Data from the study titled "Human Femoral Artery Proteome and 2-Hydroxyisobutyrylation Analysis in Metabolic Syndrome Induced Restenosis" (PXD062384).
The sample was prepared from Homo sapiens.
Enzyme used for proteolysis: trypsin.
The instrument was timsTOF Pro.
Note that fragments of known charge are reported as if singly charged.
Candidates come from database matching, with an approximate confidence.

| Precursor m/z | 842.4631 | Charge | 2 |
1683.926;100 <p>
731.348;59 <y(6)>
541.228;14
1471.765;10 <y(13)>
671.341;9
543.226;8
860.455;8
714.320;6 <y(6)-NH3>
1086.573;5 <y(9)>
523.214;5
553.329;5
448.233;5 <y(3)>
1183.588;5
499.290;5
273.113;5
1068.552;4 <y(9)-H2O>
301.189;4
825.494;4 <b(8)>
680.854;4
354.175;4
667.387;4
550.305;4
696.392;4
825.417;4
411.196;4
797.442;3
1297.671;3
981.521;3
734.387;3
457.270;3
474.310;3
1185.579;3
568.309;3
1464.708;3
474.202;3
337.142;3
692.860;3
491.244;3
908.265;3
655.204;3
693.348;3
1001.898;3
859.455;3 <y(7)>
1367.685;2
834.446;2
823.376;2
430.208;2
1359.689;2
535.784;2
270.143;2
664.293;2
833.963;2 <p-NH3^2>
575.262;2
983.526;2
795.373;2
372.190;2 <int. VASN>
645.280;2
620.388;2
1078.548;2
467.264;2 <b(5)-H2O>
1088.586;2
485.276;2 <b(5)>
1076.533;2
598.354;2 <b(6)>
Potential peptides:
1) LVASNLNLKPGEC(+57.02)LR, probability 80%
Neutral mass: 1682.912 Da